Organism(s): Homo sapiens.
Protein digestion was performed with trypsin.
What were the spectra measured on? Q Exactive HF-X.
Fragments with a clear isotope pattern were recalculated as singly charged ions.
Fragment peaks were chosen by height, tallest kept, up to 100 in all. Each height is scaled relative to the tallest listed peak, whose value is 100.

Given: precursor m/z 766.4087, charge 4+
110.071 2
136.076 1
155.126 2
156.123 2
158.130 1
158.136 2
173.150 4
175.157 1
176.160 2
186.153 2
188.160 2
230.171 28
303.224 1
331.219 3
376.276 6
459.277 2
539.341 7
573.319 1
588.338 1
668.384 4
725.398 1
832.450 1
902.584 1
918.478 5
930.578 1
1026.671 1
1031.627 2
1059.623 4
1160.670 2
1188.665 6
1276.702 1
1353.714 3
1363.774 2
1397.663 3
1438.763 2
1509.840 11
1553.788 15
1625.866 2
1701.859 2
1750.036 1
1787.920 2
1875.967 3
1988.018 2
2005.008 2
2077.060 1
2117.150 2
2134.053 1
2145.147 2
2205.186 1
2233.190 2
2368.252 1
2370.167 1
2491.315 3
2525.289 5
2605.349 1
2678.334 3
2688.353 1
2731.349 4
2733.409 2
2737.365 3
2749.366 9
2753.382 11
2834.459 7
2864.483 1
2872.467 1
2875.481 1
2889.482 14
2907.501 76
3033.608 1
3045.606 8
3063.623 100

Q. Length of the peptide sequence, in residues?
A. 17 residues long.

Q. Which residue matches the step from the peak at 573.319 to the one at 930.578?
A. Peak-to-peak difference 357.259; matches lysine (K) with a TMT 6/10/11-plex tag, residue mass 357.258.

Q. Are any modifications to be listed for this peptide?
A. Yes (a TMT 6/10/11-plex tag on the N-terminus, a TMT 6/10/11-plex tag on K4, a TMT 6/10/11-plex tag on K12 and a TMT 6/10/11-plex tag on K17).

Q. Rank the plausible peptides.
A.
- [+229.1629]-TQNK[+229.1629]EESYDFSK[+229.1629]SYEYK[+229.1629] (prob. 99%)

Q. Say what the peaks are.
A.
136.076: Y immonium
230.171: cleaved tag
303.224: a1+
331.219: b1+
376.276: y1+
459.277: b2+
539.341: y2+
573.319: b3+
668.384: y3+
902.584: a4+
918.478: y5+
930.578: b4+
1031.627: a5+
1059.623: b5+
1160.670: a6+
1188.665: b6+
1438.763: b8+
1509.840: y8+
1553.788: b9+
2117.150: a12+
2145.147: b12+

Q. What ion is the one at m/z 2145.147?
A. Identity of m/z 2145.147: b12+ - the first 12 residues (TQNKEESYDFSK), charge 1+.

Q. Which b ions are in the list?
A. b1, b2, b3, b4, b5, b6, b8, b9 and b12.

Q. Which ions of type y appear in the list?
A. y1, y2, y3, y5 and y8.